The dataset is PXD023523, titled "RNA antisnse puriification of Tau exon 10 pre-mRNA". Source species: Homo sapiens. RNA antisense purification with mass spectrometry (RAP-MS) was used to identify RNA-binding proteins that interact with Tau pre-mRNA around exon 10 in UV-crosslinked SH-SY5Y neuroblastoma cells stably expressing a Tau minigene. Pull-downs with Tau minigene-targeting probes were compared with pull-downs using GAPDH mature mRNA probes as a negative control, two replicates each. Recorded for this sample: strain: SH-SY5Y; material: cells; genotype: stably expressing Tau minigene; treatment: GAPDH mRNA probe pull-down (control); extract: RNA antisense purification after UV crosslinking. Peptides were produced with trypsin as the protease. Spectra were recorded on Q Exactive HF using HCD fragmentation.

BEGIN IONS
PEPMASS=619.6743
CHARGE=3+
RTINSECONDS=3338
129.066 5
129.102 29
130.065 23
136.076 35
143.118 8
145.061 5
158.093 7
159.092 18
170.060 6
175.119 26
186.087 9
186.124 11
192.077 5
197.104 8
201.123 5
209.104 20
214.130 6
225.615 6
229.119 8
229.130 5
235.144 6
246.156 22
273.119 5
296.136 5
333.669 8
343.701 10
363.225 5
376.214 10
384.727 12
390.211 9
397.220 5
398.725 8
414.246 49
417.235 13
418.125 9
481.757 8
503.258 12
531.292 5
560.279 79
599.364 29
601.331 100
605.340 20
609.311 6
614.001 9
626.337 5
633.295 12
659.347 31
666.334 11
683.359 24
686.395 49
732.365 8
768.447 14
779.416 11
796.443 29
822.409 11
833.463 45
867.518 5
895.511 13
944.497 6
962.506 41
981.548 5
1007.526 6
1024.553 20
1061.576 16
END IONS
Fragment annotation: 175.119: y1 +R; 246.156: y2 +A; 414.246: y4 +PA; 599.364: y6 +GK; 686.395: y7 +S; 343.701: y7 2+; 833.463: y8 +F; 417.235: y8 2+; 962.506: y9 +E; 481.757: y9 2+; 1061.576: y10 +V; 531.292: y10 2+; 214.130: b2 +GR; 626.337: b6; 683.359: b7 +G; 796.443: b8 +I; 398.725: b8 2+; 895.511: b9 +V; 1024.553: b10 +E; 158.093: y1-NH3; 229.130: y2-NH3; 397.220: y4-NH3; 944.497: y9-H2O; 197.104: b2-NH3; 609.311: b6-NH3; 666.334: b7-NH3; 333.669: b7-NH3 2+; 779.416: b8-NH3; 390.211: b8-NH3 2+; 1007.526: b10-NH3; 768.447: a8; 867.518: a9; 614.001: prec-NH3 3+; 145.061: internal SG; 186.124: internal GK; 201.123: internal VE-CO; 229.119: internal VE
Best hit: GRPSGK[Carbamyl]GIVEFSGKPAAR [0.90]
PTMs: carbamylation on K6
Monoisotopic mass: 1856.0017 Da
Mass error: -0.3 ppm
Explained intensity: 53%
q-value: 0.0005
Source protein: Non-POU domain-containing octamer-binding protein (NONO, Q15233)
Position in protein: 185-202
Precursor neutral mass: 1856.001 Da
Stretches of unproven order: G1-R2, P3-K6, G13-K14, P15-A16